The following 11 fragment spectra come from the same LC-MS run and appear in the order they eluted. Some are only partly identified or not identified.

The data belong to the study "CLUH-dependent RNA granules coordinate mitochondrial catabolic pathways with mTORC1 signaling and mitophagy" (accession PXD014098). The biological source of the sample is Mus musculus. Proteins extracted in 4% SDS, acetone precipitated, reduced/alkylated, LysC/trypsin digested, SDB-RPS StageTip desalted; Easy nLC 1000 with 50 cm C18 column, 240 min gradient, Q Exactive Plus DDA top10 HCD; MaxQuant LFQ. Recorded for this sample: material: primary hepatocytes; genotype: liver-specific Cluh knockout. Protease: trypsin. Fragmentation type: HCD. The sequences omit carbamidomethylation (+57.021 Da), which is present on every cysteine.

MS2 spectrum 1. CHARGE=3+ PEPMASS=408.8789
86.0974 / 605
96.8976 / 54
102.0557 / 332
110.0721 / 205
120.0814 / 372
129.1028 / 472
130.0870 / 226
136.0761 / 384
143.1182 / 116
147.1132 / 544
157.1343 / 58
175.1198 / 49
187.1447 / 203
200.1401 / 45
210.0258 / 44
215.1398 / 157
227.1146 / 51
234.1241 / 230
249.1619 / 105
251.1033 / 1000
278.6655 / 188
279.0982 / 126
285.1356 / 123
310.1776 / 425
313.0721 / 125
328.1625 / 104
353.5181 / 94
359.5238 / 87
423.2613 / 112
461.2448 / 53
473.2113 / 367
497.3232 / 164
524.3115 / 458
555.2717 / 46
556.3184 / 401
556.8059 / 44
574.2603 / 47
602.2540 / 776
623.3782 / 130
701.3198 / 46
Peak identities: 86.0974 (Imm-L/I), 102.0557 (Imm-E), 129.1028 (y1-H2O), 130.0870 (y1-NH3), 136.0761 (Imm-Y), 147.1132 (y1), 187.1447 (internal TL-CO), 215.1398 (internal TL), 227.1146 (b2-NH3), 310.1776 (y2), 423.2613 (y3), 473.2113 (b4), 524.3115 (y4), 574.2603 (a5), 602.2540 (b5), 623.3782 (y5), 701.3198 (b6)
Candidate sequences: {"SRNN[Deamidated]EVTLYK": 0.60, "SRN[Deamidated]NEVTLYK": 0.35}
Too few site-determining ions to place the modification firmly.

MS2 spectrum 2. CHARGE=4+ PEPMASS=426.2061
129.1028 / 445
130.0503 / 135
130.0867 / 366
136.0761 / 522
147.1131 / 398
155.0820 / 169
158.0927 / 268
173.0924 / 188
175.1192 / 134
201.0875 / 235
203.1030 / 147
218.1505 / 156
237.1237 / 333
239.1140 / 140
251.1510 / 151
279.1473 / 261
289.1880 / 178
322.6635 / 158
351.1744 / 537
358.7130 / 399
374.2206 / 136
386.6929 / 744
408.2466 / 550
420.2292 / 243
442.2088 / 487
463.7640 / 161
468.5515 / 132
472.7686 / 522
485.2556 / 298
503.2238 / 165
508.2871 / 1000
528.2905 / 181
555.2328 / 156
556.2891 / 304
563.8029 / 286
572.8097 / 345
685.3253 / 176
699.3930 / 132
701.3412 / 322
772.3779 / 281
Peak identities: 129.1028 (y1-H2O), 130.0867 (y1-NH3), 136.0761 (Imm-Y), 147.1131 (y1), 218.1505 (y2), 279.1473 (y5^2), 289.1880 (y3), 322.6635 (y6^2), 351.1744 (y7^2), 386.6929 (y8^2), 420.2292 (y4), 442.2088 (y9-NH3^2), 503.2238 (internal HTYT), 701.3412 (y7), 772.3779 (y8)
Candidate sequences: {"N[Deamidated]AIHTYTQAGSHMAAK": 0.60, "NAIHTYTQ[Deamidated]AGSHMAAK": 0.35}
Too few site-determining ions to place the modification firmly.

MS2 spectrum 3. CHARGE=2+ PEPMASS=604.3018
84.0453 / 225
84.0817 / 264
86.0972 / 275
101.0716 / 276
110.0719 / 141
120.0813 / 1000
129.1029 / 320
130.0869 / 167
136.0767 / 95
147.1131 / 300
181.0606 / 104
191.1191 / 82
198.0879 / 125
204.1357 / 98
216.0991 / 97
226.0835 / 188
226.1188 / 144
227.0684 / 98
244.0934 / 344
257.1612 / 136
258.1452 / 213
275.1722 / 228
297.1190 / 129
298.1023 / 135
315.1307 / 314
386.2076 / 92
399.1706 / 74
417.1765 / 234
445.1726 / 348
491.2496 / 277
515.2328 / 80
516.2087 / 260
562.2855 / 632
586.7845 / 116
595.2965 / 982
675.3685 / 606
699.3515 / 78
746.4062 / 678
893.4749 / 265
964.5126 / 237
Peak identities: 84.0453 (Imm-Q-NH3), 84.0817 (Imm-K-NH3), 86.0972 (Imm-L/I), 101.0716 (a1), 120.0813 (Imm-F), 129.1029 (y1-H2O), 130.0869 (y1-NH3), 147.1131 (y1), 216.0991 (a2), 226.0835 (b2-H2O), 227.0684 (b2-NH3), 244.0934 (b2), 257.1612 (y2-H2O), 258.1452 (y2-NH3), 275.1722 (y2), 297.1190 (b3-H2O), 298.1023 (b3-NH3), 315.1307 (b3), 386.2076 (y3-H2O), 445.1726 (b4-NH3), 491.2496 (y4), 516.2087 (b5-NH3), 562.2855 (y5), 595.2965 (p-H2O^2), 675.3685 (y6), 699.3515 (b7-H2O), 746.4062 (y7), 893.4749 (y8), 964.5126 (y9)
Candidate sequences: {"QDAFALASQ[Deamidated]QK": 0.95}

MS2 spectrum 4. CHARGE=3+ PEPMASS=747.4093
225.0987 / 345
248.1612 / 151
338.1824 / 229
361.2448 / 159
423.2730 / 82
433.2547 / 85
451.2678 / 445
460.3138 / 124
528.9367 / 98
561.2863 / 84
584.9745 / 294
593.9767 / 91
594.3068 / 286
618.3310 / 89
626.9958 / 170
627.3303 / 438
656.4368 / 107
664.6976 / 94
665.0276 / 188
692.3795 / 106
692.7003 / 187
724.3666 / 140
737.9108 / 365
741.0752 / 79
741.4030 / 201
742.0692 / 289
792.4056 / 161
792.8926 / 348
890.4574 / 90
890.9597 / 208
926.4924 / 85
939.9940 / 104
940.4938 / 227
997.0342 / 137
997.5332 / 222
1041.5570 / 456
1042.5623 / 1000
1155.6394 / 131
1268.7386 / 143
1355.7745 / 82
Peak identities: 248.1612 (y2), 338.1824 (b5^2), 361.2448 (y3), 433.2547 (internal HPVV), 460.3138 (y4), 656.4368 (y6), 724.3666 (b12^2), 741.4030 (p-H2O^3), 792.8926 (b13^2), 890.9597 (b15^2), 940.4938 (b16^2), 997.0342 (b17^2), 997.5332 (b17^2 isotope), 1042.5623 (y18^2)
Candidate sequences: {"RFLEEATRVSQ[Deamidated]EHPVVLTK": 0.75}

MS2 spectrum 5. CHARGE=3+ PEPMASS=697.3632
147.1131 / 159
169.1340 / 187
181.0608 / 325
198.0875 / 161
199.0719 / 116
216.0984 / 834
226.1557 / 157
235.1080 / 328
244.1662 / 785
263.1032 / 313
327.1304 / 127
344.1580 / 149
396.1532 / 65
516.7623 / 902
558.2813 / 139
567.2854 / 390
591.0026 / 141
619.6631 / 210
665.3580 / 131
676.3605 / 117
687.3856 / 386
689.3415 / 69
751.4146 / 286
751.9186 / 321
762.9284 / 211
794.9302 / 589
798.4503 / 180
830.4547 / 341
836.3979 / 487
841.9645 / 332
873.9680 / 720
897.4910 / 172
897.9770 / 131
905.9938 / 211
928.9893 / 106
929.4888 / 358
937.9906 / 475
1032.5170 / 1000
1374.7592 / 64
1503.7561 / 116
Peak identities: 147.1131 (y1), 198.0875 (b2-H2O), 199.0719 (b2-NH3), 216.0984 (b2), 226.1557 (y2-H2O), 244.1662 (y2), 327.1304 (b3-NH3), 344.1580 (b3), 687.3856 (y11^2), 751.4146 (y13^2), 751.9186 (y13^2 isotope), 762.9284 (y14-CH4SO^2), 794.9302 (y14^2), 798.4503 (y15-CH4SO^2), 830.4547 (y15^2), 841.9645 (y16-CH4SO^2), 873.9680 (y16^2), 905.9938 (y17-CH4SO^2), 928.9893 (y17-H2O^2), 929.4888 (y17-NH3^2), 937.9906 (y17^2)
Candidate sequences: {"SQQSASGAPVLLRQM[Oxidation]FEPK": 0.85}

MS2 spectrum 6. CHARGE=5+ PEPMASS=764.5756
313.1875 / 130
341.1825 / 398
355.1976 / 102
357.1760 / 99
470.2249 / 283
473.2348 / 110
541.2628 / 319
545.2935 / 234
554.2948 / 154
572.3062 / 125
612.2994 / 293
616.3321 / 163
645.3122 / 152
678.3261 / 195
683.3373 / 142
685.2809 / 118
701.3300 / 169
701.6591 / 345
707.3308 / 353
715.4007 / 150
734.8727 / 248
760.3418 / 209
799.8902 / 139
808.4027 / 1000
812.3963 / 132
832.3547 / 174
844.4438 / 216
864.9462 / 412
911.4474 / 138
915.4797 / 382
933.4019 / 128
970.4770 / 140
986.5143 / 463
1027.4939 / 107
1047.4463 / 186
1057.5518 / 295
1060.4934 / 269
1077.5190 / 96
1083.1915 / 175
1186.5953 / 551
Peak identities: 355.1976 (internal SAVP), 473.2348 (b6), 554.2948 (b7-H2O), 572.3062 (b7), 612.2994 (y10-H2O^2), 645.3122 (internal PAPNHQ), 678.3261 (y11^2), 734.8727 (y12^2), 799.8902 (y13-NH3^2), 808.4027 (y13^2), 864.9462 (y14^2), 1083.1915 (y27^3)
Candidate sequences: {"AAATSAVPAPNHQPEVFCNQIFINNEWHDAVSRK": 0.60}

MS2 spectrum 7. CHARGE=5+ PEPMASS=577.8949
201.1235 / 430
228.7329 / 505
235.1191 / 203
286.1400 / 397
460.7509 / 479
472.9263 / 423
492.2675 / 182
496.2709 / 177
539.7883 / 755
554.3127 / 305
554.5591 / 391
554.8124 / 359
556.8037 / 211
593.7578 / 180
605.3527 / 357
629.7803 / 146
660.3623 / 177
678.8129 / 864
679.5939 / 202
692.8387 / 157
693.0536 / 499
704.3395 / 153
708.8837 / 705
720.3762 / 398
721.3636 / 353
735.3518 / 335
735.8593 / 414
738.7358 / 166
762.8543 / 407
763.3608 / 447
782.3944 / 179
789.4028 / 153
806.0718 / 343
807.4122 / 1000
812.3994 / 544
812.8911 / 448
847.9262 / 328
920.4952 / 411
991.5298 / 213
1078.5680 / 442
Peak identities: 201.1235 (internal LS), 286.1400 (b3), 460.7509 (y8^2), 472.9263 (y14^3), 492.2675 (y4), 496.2709 (y9^2), 539.7883 (y10^2), 605.3527 (y5), 660.3623 (y13^2), 678.8129 (b14^2), 708.8837 (y14^2), 720.3762 (y6), 735.3518 (b15^2), 735.8593 (b15^2 isotope), 782.3944 (y23^3), 789.4028 (y7-H2O), 806.0718 (y24^3), 807.4122 (y7), 812.3994 (b17^2), 920.4952 (y8), 991.5298 (y9), 1078.5680 (y10)
Candidate sequences: {"VADALANAAGHLDDLPGALSALSDLHAHK and a sodium ion in place of a proton (+21.982 Da), position not fixed by the fragments": 0.90}

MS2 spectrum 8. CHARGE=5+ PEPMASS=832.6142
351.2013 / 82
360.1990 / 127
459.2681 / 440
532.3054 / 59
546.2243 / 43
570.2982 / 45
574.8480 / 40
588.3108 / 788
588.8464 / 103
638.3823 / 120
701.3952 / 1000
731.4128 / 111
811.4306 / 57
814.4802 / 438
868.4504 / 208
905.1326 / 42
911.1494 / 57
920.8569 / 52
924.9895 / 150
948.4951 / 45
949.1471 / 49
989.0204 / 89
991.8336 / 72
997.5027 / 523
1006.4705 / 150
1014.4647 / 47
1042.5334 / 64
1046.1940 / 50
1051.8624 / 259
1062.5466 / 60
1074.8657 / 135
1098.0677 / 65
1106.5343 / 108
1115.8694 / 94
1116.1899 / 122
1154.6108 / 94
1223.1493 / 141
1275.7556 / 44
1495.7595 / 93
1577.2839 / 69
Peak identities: 351.2013 (y6^2), 360.1990 (y3), 459.2681 (y4), 532.3054 (b10^2), 570.2982 (y5-H2O), 588.3108 (y5), 588.8464 (b11^2), 638.3823 (b12^2), 701.3952 (y6), 731.4128 (b14^2), 811.4306 (b15^2), 814.4802 (y7), 868.4504 (b16^2), 924.9895 (b17^2), 989.0204 (b18^2), 1062.5466 (b19^2), 1098.0677 (b20^2), 1115.8694 (b29^3), 1154.6108 (b21^2), 1223.1493 (b22^2), 1275.7556 (b12)
Candidate sequences: {"TSVNVVRHLGIVGECNIQFALHP[Oxidation]TSM[Oxidation]EYCIIEVNAR": 0.35}

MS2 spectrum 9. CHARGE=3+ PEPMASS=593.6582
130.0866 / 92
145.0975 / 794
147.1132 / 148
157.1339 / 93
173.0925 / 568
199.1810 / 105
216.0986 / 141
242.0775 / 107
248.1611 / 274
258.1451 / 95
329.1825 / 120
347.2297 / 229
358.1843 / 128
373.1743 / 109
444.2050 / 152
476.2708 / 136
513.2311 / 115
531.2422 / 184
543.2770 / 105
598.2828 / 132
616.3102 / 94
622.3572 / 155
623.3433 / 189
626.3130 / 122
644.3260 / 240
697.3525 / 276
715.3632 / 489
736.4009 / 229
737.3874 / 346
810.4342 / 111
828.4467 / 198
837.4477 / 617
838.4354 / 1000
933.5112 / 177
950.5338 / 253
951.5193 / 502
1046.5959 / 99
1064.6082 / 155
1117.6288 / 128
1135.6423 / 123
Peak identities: 130.0866 (y1-NH3), 145.0975 (a2), 147.1132 (y1), 173.0925 (b2), 216.0986 (internal TN), 248.1611 (y2), 258.1451 (internal SGI), 329.1825 (internal LTN), 347.2297 (y3), 373.1743 (internal AVDS), 476.2708 (y4), 513.2311 (b6-H2O), 531.2422 (b6), 623.3433 (y5), 626.3130 (b7-H2O), 644.3260 (b7), 697.3525 (b8-H2O), 715.3632 (b8), 737.3874 (y6), 810.4342 (b9-H2O), 828.4467 (b9), 838.4354 (y7), 933.5112 (y8-H2O), 951.5193 (y8), 1046.5959 (y9-H2O), 1064.6082 (y9), 1117.6288 (y10-H2O), 1135.6423 (y10)
Candidate sequences: {"TAVDSGIALLTNFQ[Deamidated]VTK": 0.90, "TAVDSGIALLTN[Deamidated]FQVTK": 0.10}
Too few site-determining ions to place the modification firmly.

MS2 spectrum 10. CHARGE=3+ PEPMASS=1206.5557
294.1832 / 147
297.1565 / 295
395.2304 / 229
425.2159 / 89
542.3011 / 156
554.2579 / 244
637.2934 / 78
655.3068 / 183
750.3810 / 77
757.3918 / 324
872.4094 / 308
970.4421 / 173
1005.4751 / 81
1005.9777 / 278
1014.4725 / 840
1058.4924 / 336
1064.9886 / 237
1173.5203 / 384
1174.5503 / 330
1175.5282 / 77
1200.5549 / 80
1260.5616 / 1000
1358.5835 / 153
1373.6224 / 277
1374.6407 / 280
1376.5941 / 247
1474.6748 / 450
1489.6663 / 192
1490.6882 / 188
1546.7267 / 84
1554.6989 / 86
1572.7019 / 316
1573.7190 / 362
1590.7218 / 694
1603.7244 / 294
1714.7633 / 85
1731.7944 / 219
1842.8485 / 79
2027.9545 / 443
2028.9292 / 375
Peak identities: 294.1832 (y2), 297.1565 (internal PAQ), 395.2304 (y3), 425.2159 (internal PAQQ), 542.3011 (y4), 554.2579 (internal PAQQE), 655.3068 (internal PAQQET), 757.3918 (y6), 872.4094 (y7), 1005.4751 (y17-H2O^2), 1005.9777 (y17-NH3^2), 1014.4725 (y17^2), 1058.4924 (y8), 1064.9886 (y18^2), 1173.5203 (y9), 1175.5282 (b10-NH3), 1200.5549 (p-H2O^3), 1260.5616 (y10), 1358.5835 (b12-H2O), 1373.6224 (y11), 1376.5941 (b12), 1474.6748 (y12), 1489.6663 (b13), 1572.7019 (b14-H2O), 1573.7190 (b14-NH3), 1590.7218 (b14), 1603.7244 (y13), 1714.7633 (y14-NH3), 1731.7944 (y14), 1842.8485 (y15-NH3), 2027.9545 (y17)
Candidate sequences: {"EALKDEYDDLSD[Dehydrated]LTPAQQETLSDWDSQFTFK": 0.20, "EALKDEYD[Dehydrated]DLSDLTPAQQETLSDWDSQFTFK": 0.15, "EALKD[Dehydrated]EYDDLSDLTPAQQETLSDWDSQFTFK": 0.15, "EALKDEYDD[Dehydrated]LSDLTPAQQETLSDWDSQFTFK": 0.15}
Too few site-determining ions to place the modification firmly.

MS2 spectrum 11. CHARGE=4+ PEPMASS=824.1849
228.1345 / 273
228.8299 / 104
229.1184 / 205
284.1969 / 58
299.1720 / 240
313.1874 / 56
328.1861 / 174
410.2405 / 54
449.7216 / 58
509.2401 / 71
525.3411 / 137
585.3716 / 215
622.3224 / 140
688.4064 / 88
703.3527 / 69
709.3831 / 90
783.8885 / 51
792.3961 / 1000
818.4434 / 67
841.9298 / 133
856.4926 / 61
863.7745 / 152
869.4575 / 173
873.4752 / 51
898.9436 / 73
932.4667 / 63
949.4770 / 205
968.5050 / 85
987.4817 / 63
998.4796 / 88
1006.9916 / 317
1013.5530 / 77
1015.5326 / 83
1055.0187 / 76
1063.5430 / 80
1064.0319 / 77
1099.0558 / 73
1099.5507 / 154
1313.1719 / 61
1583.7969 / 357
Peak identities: 228.1345 (b2), 229.1184 (internal LD), 299.1720 (b3), 313.1874 (internal QAL), 410.2405 (internal PALQ), 525.3411 (b5), 585.3716 (y5), 688.4064 (b6), 783.8885 (y14-NH3^2), 792.3961 (y14^2), 841.9298 (y15^2), 856.4926 (b8), 869.4575 (y24^3), 898.9436 (y16^2), 949.4770 (y17^2), 998.4796 (y18-NH3^2), 1006.9916 (y18^2), 1013.5530 (y9), 1055.0187 (y19-NH3^2), 1063.5430 (y19^2), 1099.0558 (y20^2), 1099.5507 (y20^2 isotope), 1583.7969 (y14)
Candidate sequences: {"VQALIYPALQALDTNVPSQQ[Deamidated]EGSHFPVLTR": 0.45, "VQALIYPALQALDTNVPSQ[Deamidated]QEGSHFPVLTR": 0.40}
Too few site-determining ions to place the modification firmly.